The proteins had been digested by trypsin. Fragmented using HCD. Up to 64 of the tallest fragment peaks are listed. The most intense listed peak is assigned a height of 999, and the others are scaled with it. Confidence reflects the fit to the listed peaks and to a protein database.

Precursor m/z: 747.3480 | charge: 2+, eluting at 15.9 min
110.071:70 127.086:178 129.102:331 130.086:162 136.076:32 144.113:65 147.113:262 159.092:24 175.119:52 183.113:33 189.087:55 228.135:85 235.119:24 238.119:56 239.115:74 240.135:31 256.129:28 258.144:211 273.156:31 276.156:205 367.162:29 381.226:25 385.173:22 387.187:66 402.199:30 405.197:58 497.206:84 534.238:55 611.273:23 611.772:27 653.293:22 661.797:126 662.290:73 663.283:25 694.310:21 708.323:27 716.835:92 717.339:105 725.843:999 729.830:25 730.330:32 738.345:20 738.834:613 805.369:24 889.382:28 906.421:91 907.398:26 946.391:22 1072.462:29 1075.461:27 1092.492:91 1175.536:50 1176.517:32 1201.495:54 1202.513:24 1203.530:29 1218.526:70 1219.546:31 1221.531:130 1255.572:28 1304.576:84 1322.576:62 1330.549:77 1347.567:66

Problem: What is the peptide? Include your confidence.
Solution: (carb)-KTEWSREEEEK (confidence 0.99)

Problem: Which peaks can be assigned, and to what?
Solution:
ion	m/z
y1-18	129.10
y1-17	130.09
a1	144.11
y1	147.11
imm(W)	159.09
b2-17	256.13
y2-18	258.14
b2	273.16
y2	276.16
b3-17	385.17
y3-18	387.19
b3	402.20
y3	405.20
y4	534.24
y9^2	611.27
y9^2 13C	611.77
y10-17^2	653.29
y10^2	661.80
y5	663.28
precursor-18^2	738.35
precursor-17^2	738.83
y7-17	889.38
y7	906.42
b8-17	1072.46
y8-17	1075.46
y8	1092.49
b9-17	1201.50
y9-18	1203.53
b9	1218.53
y9	1221.53
y10-18	1304.58
y10	1322.58
b10-17	1330.55
b10	1347.57